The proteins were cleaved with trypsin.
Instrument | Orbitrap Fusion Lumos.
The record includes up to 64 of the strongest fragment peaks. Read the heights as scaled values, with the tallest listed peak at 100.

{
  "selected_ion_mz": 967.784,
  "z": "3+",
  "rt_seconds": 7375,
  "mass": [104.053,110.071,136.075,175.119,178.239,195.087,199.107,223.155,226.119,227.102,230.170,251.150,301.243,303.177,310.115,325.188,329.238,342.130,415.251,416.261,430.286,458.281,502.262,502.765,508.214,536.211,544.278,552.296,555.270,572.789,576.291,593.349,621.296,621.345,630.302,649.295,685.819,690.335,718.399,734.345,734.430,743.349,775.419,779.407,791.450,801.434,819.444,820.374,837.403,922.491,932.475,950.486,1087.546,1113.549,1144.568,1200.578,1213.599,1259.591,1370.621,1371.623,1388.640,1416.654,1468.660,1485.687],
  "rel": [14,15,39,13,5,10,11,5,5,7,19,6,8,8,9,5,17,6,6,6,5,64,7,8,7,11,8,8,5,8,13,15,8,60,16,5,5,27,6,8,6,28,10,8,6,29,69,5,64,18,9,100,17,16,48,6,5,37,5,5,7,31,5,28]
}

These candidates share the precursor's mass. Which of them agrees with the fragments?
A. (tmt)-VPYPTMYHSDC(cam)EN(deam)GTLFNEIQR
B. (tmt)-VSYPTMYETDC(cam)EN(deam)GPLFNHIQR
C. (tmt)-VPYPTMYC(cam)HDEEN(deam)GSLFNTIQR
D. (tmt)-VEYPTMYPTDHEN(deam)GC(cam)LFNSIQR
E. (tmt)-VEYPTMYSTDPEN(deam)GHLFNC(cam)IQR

(tmt)-VEYPTMYSTDPEN(deam)GHLFNC(cam)IQR, labeled E. b and y ions matched to peaks: 4 for A, 8 for B, 4 for C, 10 for D and 24 for E.

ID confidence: 0.99
Explained peaks:
- 104.053: immonium M
- 110.071: immonium H
- 136.075: immonium Y
- 175.119: y_1
- 195.087: int. GH
- 199.107: int. PT
- 223.155: int. HL-CO
- 227.102: int. PE
- 230.170: intact tag
- 251.150: int. HL
- 301.243: a_1
- 303.177: y_2
- 310.115: int. N(deam)GH
- 329.238: b_1
- 342.130: int. DPE
- 416.261: y_3
- 430.286: a_2
- 458.281: b_2
- 536.211: int. PEN(deam)GH
- 544.278: y_8^2+
- 572.789: y_9^2+
- 576.291: y_4
- 593.349: a_3
- 621.345: b_3
- 630.302: y_10^2+
- 649.295: int. PEN(deam)GHL
- 685.819: y_11-H2O^2+
- 690.335: y_5
- 718.399: b_4
- 734.345: y_12-H2O^2+
- 743.349: y_12^2+
- 791.450: a_5
- 801.434: b_5-H2O
- 819.444: b_5
- 820.374: y_6-NH3
- 837.403: y_6
- 922.491: a_6
- 932.475: b_6-H2O
- 950.486: b_6
- 1087.546: y_8
- 1113.549: b_7
- 1144.568: y_9
- 1200.578: b_8
- 1259.591: y_10
- 1370.621: y_11-H2O
- 1371.623: y_11-NH3
- 1388.640: y_11
- 1416.654: b_10
- 1468.660: y_12-NH3
- 1485.687: y_12